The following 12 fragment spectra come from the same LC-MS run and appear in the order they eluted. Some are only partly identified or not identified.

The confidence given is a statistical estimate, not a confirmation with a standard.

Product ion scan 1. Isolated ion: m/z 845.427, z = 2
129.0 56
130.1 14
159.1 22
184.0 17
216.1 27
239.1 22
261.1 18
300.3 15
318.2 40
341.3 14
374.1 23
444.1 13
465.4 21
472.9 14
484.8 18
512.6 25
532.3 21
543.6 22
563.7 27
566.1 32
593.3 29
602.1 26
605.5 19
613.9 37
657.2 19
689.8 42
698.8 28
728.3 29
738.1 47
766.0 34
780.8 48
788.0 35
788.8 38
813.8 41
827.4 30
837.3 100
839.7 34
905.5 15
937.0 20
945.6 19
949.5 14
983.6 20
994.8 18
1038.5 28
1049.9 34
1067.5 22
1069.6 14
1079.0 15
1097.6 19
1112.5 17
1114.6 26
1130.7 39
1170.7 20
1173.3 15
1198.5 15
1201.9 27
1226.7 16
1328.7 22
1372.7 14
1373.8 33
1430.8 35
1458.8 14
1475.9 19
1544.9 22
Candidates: {"SQTGWPR[+14.0157]GVNQFGNK": "85%"}
Assignments:
W immonium 159.1
b2 216.1
y2 261.1
y3-H2O or b3-NH3 300.3
y3 318.2
b4 374.1
a5 532.3
y10^2+ 566.1
y5 593.3
b6 657.2
y13^2+ 738.1
b7 827.4
parent-NH3^2+ 837.3
b9 983.6
a10 1069.6
b10 1097.6
y10 1130.7
b12 1372.7
y12 1373.8

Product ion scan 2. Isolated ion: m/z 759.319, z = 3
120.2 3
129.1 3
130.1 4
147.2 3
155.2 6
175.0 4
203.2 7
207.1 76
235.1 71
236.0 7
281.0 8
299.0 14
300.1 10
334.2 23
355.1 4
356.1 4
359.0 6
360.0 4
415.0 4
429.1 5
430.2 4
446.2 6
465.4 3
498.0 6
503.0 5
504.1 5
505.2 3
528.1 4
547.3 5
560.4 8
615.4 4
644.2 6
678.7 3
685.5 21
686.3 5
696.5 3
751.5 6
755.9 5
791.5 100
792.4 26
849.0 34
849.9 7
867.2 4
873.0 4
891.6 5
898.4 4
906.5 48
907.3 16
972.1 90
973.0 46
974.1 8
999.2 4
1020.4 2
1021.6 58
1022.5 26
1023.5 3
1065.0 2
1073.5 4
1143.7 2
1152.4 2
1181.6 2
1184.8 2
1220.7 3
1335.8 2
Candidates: {"SFVMDDPDFESDESDTQRR": "99%"}
Assignments:
F immonium 120.2
y1 175.0
a2 207.1
b2 235.1
y4^2+ 281.0
b3 334.2
y9^2+ 547.3
y4 560.4
y11^2+ 685.5
y13^2+ 791.5
y14^2+ 849.0
y15^2+ 906.5
y16^2+ 972.1
y17^2+ 1021.6

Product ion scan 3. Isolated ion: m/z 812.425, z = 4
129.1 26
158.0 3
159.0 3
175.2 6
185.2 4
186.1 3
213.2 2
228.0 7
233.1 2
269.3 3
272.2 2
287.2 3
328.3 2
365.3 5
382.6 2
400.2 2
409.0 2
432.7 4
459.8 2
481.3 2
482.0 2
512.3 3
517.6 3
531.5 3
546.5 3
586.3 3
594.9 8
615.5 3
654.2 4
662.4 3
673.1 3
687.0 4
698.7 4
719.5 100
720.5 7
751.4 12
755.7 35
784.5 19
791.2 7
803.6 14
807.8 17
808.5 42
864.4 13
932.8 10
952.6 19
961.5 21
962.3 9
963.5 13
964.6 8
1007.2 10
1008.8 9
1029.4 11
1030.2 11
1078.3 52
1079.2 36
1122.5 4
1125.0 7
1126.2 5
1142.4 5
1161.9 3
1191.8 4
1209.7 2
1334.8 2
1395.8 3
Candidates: {"INHSNNAIVKPPEMTPQAAAKELEEVMKR isolated at M+1": "99%"}
Assignments:
y1-NH3 158.0
y1 175.2
b2 228.0
b3 365.3
b8^2+ 432.7
b10^2+ 546.5
b11^2+ 594.9
y19^3+ 719.5
b7 751.4
y20-H2O^3+ 755.7
y6 791.2
parent-H2O^4+ 807.8
b8 864.4
y26^3+ 961.5
b9 963.5
b9 M+1 964.6
y27^3+ 1007.2
y18^2+ 1029.4
y19^2+ 1078.3
y20^2+ 1142.4
y21^2+ 1191.8

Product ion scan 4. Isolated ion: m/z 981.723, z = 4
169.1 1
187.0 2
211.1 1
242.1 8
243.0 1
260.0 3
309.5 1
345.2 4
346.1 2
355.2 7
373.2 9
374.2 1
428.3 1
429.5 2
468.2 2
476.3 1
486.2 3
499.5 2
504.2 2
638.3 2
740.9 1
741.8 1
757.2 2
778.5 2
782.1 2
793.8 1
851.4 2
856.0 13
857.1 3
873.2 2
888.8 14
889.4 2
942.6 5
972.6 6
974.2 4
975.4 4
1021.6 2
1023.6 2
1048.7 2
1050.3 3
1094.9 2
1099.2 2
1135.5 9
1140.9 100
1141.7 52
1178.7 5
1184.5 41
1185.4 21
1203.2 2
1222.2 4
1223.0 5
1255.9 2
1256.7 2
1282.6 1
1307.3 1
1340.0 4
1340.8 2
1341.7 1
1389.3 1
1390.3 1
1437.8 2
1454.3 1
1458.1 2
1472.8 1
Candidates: {"ASTIMPSSSFHVNPTSSEDLRKIPDNNPFDATAGYR isolated at M+1": "90%"}
Assignments:
b3-H2O 242.1
b3 260.0
b4-H2O 355.2
b4 373.2
b4 M+1 374.2
b5-H2O 486.2
b5 504.2
y6 638.3
y28^3+ 1050.3
y31^3+ 1140.9
y32^3+ 1184.5
y33^3+ 1222.2
y24^2+ 1340.0
y26^2+ 1458.1

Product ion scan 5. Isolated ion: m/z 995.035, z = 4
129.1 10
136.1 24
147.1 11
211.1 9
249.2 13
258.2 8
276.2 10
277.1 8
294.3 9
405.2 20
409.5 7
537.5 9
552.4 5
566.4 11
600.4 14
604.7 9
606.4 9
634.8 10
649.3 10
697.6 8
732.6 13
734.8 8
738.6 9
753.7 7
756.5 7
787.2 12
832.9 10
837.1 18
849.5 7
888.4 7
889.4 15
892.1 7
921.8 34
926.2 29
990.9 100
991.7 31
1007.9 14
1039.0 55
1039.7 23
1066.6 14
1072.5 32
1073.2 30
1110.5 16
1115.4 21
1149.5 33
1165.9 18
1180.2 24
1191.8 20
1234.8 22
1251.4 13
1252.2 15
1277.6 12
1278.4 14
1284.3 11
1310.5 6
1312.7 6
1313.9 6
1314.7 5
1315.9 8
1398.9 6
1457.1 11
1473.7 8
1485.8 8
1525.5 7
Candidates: {"YIQQTKPLTLERTINLYPLTNYTFGTKEPLYEK isolated at M+1": "95%"}
Assignments:
y1-H2O 129.1
Y immonium 136.1
y1 147.1
a2 249.2
y2-H2O 258.2
y2 276.2
b3 405.2
b9^2+ 537.5
y4 552.4
y10^2+ or a5 606.4
y5 649.3
y12^2+ 738.6
b13^2+ 787.2
y7-H2O 888.4
y7-NH3 889.4
b17^2+ 1039.0
y27^3+ 1072.5
b30^3+ 1180.2
b21^2+ 1251.4
b32^3+ 1277.6
y11 1312.7
y11 M+1 1313.9
b11 1315.9
b24^2+ 1457.1

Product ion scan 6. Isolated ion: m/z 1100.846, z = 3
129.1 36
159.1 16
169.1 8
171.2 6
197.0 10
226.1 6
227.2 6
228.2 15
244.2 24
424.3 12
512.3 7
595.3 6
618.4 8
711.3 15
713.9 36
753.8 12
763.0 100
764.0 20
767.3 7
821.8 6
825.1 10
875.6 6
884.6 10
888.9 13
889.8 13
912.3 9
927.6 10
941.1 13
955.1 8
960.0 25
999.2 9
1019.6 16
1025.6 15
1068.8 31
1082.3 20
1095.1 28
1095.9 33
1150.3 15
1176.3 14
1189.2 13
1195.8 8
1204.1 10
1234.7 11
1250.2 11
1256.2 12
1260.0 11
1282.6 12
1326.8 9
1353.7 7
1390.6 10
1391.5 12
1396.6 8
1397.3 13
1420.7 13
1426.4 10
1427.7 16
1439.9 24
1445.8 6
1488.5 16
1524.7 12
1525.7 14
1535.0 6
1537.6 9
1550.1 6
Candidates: unassigned

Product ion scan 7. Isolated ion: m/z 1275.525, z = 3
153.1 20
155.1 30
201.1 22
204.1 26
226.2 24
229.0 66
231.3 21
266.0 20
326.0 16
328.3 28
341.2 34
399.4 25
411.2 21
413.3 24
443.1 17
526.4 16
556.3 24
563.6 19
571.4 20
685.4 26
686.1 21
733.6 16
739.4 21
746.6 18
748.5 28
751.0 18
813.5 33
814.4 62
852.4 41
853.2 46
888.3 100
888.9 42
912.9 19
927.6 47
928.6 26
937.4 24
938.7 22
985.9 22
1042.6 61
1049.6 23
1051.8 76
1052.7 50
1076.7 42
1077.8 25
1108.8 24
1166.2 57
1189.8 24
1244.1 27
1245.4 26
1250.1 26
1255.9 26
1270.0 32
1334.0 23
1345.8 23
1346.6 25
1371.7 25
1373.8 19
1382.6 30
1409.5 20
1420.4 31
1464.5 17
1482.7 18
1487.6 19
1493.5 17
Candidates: {"GPQQDSDS[+79.9663]DDGEALGGNPMVAGFQDDVDIEDQTHGK": "50%", "GPQQDS[+79.9663]DSDDGEALGGNPMVAGFQDDVDIEDQTHGK": "30%"}
Positional isomers that this scan does not fully resolve.
Assignments, assuming the first:
b2 155.1
y2 204.1
y3 341.2
b4 411.2
b5 526.4
y10^2+ 571.4
y6 685.4
b14^2+ 748.5
y7 814.4
y15^2+ 852.4
y16^2+ 888.3
y8 927.6
y8 M+1 928.6
y17^2+ 937.4
y9 1042.6
y19^2+ 1051.8
y20^2+ 1108.8
y12 1371.7
b13 1382.6
y13-NH3 1482.7

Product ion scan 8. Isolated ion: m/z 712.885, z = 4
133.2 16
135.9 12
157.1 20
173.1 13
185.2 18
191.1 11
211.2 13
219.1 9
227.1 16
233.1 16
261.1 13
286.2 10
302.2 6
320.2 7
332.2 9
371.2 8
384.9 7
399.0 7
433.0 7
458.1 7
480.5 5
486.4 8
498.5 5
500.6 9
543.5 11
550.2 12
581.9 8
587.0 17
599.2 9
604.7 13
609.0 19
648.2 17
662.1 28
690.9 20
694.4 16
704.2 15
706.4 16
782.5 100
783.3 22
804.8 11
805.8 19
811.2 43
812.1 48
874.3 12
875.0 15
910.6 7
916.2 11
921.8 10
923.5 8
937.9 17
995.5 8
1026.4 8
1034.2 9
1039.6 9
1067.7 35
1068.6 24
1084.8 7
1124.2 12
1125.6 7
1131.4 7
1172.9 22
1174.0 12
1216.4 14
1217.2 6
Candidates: {"LATMSPIGTDLETVKQQIEELKQFK isolated at M+1": "98%"}
Assignments:
a2 157.1
b2 185.2
b3 286.2
y5^2+ 332.2
b5-H2O 486.4
y4 550.2
y9^2+ 581.9
y20^3+ 782.5
y21^3+ 811.2
y14^2+ 875.0
y17^2+ 1039.6
y18^2+ 1067.7
y19^2+ 1124.2
y20^2+ 1172.9
y21^2+ 1216.4

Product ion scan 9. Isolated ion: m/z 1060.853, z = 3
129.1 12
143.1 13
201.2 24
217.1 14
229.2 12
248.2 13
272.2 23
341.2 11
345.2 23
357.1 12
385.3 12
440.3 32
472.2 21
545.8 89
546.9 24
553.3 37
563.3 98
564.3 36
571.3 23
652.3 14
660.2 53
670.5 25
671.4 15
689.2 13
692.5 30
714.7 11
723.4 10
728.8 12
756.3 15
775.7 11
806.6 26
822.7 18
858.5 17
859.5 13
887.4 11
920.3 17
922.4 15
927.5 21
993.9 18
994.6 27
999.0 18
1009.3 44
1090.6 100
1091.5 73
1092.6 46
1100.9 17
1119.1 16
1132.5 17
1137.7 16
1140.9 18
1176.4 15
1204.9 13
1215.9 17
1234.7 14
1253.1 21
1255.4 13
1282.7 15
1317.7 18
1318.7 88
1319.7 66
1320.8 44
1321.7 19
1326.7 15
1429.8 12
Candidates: {"AAELSVVSTSVISEQSEQPM[+15.9949]PGMLEPSMTK isolated at M+1": "85%"}
Assignments:
y1-H2O 129.1
b2 143.1
y2 248.2
b3 272.2
b4 385.3
b5 472.2
y10^2+ 545.8
b6-H2O 553.3
y5 563.3
y5 M+1 564.3
b6 571.3
b7-H2O 652.3
b7 670.5
y6 692.5
b9 858.5
b10-H2O 927.5
y10 1090.6
y10 M+1 1091.5
y12-NH3 1317.7

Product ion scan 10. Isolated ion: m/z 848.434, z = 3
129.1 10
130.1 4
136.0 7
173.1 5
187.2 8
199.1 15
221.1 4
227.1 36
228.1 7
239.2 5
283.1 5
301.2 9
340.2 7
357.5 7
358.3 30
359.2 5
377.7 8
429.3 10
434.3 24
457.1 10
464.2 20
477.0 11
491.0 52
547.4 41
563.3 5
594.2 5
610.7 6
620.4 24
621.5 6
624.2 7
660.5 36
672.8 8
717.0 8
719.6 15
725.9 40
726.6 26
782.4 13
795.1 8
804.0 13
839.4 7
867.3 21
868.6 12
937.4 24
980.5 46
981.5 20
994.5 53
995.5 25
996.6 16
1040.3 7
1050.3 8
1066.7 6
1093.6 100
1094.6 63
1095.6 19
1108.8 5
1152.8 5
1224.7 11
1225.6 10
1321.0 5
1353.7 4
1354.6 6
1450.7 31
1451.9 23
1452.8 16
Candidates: {"THLRDMIILPEMVGSMVGVYN[-17.0265]GK": "70%"}
Assignments:
y1-H2O 129.1
Y immonium 136.0
y2-NH3 187.2
b2-H2O 221.1
b2 239.2
y3-H2O 283.1
y3 301.2
b6^2+ 377.7
b7^2+ 434.3
y4 464.2
b8^2+ 491.0
y11^2+ or b9^2+ 547.4
y5 563.3
y6 620.4
y6 M+1 621.5
b11^2+ 660.5
y14^2+ or b12^2+ 725.9
y15^2+ 782.4
b14-H2O^2+ 795.1
b14^2+ 804.0
b7 867.3
y9 937.4
b8 980.5
b8 M+1 981.5
y10 994.5
y10 M+1 995.5
b9 or y11 1093.6
y12 1224.7
y12 M+1 1225.6
y13 1353.7
y14 or b12 1450.7

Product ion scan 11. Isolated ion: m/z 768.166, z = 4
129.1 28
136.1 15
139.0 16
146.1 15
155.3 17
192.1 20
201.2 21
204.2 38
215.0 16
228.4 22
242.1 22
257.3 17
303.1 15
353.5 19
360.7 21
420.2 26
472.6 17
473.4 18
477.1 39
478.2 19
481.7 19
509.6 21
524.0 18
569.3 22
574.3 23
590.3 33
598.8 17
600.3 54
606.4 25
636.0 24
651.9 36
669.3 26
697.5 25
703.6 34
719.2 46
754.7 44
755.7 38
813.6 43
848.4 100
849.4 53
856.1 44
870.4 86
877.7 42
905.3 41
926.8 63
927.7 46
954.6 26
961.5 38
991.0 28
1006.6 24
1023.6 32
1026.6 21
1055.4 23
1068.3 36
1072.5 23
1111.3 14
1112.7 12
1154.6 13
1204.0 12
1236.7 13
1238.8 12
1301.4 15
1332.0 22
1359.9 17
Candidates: {"NEEKIQVLTDKIDVLLQQIEELGSEGK isolated at M+1": "95%"}
Assignments:
y1-H2O 129.1
y2 204.2
y4 420.2
y5 477.1
y6 590.3
b18^3+ 703.6
y7 719.2
b14^2+ 813.6
y8 848.4
y8 M+1 849.4
b15^2+ 870.4
b16^2+ 926.8
b8 954.6
y9 961.5
b17^2+ 991.0
y10-NH3 1072.5
b19^2+ 1111.3
b24-H2O^2+ 1359.9

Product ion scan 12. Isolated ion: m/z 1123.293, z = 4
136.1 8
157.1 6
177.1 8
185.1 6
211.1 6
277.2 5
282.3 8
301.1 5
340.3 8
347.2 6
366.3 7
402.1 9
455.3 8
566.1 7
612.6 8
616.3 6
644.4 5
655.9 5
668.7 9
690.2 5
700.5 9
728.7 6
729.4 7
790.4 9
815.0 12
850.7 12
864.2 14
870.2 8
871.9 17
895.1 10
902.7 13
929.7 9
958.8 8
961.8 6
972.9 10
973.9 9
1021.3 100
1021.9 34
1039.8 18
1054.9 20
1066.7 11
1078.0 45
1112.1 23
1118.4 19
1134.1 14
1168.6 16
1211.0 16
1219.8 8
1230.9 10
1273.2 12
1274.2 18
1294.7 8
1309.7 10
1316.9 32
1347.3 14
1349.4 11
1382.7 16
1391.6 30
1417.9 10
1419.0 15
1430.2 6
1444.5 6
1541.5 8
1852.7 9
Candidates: {"GFDPSSPVLHELTFQAMSYDLLPIENDVYKYETSGIGEAR isolated at M+1": "45%", "GFDPSSPVLHELTFQAMSYDLLPIEN[+0.9840]DVYKYETSGIGEAR": "35%"}
Assignments, assuming the first:
Y immonium 136.1
y1-H2O 157.1
a2 177.1
y8 790.4
b16^2+ 864.2
b17^2+ 929.7
b18^2+ or y17^2+ 972.9
y18^2+ 1021.3
b19^2+ 1054.9
y19^2+ 1078.0
b20^2+ 1112.1
y20^2+ 1134.1
b21^2+ 1168.6
y22^2+ 1273.2
y23^2+ 1316.9
y25^2+ 1417.9

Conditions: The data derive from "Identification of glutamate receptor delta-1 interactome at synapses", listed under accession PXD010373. Sample species: Mus musculus. Sample details: strain: Swiss; material: brain synaptic membrane fraction; time: postnatal day 15; extract: immunoprecipitation, on-bead tryptic digest. Proteolysis was carried out with trypsin. Setup: Orbitrap Fusion Lumos, HCD. Fragments were measured at unit resolution, so match them within 0.5 m/z.